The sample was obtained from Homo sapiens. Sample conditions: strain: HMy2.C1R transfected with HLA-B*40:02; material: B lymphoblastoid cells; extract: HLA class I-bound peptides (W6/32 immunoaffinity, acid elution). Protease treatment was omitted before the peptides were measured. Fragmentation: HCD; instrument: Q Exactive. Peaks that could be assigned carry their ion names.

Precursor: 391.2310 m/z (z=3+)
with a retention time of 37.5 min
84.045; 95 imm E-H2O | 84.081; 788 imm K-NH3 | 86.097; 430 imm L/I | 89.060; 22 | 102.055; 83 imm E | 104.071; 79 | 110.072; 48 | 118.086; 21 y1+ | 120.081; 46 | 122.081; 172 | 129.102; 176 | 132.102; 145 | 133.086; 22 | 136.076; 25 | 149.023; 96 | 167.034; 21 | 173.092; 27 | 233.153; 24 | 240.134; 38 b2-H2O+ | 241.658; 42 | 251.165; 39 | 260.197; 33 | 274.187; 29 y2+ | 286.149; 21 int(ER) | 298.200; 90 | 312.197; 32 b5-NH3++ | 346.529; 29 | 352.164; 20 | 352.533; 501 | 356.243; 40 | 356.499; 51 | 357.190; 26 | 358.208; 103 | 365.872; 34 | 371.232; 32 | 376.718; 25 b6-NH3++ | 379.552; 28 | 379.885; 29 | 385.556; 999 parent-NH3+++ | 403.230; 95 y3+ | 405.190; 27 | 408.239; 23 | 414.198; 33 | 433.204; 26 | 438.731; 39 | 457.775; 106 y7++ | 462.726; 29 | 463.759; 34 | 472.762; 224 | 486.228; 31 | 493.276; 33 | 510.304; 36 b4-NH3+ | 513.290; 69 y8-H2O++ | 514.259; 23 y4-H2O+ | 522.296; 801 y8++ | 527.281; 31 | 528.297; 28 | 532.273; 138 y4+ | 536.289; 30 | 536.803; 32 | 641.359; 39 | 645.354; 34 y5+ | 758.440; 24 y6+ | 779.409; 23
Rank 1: KERLLEERV
Confidence: 99%
Formula: C50H90N16O16 | Calculated mass: 1170.6721 Da | Matched intensity: 59% | Backbone bonds with an ion: 8 of 8 | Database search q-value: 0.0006 | Source protein: Armadillo repeat-containing protein 8 (ARMC8, Q8IUR7) | Location: 290-298 | Taxon: Homo sapiens | Neutral mass: 1170.671 Da | Stretches of unproven order: none